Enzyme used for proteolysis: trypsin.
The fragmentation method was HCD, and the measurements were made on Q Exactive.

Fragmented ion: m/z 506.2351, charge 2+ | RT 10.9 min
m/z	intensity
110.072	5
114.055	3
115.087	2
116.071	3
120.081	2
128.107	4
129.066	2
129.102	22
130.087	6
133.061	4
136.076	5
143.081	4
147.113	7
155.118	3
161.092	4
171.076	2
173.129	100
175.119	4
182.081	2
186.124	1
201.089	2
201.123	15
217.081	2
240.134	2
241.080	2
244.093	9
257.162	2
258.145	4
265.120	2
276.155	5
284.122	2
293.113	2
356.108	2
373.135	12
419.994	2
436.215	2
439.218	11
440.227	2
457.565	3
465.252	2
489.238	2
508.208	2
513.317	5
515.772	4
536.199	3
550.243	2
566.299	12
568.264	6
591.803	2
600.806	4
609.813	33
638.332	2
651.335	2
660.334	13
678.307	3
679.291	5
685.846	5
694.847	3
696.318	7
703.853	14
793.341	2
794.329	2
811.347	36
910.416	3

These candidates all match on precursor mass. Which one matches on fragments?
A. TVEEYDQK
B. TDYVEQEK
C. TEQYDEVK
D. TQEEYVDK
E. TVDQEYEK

E, peptide TVDQEYEK.

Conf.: 99%
Peak identities: y1-H2O (129.102) | y1-NH3 (130.087) | Imm-Y (136.076) | y1 (147.113) | a2 (173.129) | b2 (201.123) | int DQ (244.093) | y2-H2O (258.145) | int EY-CO (265.120) | y2 (276.155) | int EY (293.113) | int DQE (373.135) | y3 (439.218) | int DQEY (536.199) | y4 (568.264) | y5-H2O (678.307) | y5-NH3 (679.291) | y5 (696.318) | y6-H2O (793.341) | y6 (811.347) | y7 (910.416)